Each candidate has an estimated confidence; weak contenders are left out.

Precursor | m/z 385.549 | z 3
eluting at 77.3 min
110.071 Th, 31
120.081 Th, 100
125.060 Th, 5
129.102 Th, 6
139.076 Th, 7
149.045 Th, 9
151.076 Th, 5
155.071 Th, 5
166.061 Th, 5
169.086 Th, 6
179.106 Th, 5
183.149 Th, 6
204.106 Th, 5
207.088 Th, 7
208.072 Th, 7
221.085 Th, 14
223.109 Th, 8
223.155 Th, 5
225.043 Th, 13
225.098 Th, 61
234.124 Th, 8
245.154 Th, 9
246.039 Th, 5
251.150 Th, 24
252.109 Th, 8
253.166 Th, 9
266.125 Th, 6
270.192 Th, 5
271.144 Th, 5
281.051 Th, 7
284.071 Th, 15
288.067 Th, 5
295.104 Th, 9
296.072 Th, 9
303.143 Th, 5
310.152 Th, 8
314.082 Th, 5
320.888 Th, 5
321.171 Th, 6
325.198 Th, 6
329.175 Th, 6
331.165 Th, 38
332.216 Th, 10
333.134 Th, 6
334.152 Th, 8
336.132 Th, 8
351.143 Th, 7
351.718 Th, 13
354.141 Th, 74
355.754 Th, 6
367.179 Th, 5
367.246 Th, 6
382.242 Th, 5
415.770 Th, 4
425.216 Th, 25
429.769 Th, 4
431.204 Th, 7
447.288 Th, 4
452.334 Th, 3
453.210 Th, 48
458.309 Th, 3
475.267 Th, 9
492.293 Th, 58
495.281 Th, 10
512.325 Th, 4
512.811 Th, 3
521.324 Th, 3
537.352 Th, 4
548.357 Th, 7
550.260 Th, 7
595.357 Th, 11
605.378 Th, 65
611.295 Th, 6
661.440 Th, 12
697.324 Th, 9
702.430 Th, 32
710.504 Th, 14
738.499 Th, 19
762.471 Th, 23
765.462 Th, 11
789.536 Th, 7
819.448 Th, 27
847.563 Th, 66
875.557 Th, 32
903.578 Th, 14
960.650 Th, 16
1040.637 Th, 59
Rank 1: SHEVPLRIGF (99%)
Chemical formula: C53H83N15O14
Intensity explained: 47%
Backbone bonds with an ion: 8 of 9
From protein: UDP-glucose:glycoprotein glucosyltransferase 2 (UGGT2, Q9NYU1)
Assignments: 120.081 imm(F); 354.141 b3; 605.378 y5; 225.098 b2; 492.293 y4; 453.210 b4; 702.430 y6; 110.071 imm(H); 819.448 b7; 425.216 a4; 351.718 y6(2+); 495.281 b9(2+); 475.267 y4-NH3; 223.109 y2; 336.132 b3-H2O; 550.260 b5; 207.088 b2-H2O; 367.246 int PLR; 270.192 int LR; 537.352 int PLRIG
Looks chimeric with: LHNKLRLLF [z=3] - 251.150 b2; 548.357 y4; 661.440 y5; 762.471 b6; 789.536 y6; 875.557 b7; 903.578 y7; 1040.637 y8

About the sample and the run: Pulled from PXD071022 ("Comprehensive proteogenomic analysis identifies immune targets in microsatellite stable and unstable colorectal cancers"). Species of origin: Homo sapiens. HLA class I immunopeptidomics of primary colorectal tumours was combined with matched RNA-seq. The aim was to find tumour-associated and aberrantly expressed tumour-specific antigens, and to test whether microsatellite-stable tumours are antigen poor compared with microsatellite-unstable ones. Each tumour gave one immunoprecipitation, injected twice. A protease was not used on the sample before the peptides were measured. Spectra were acquired on Orbitrap Ascend.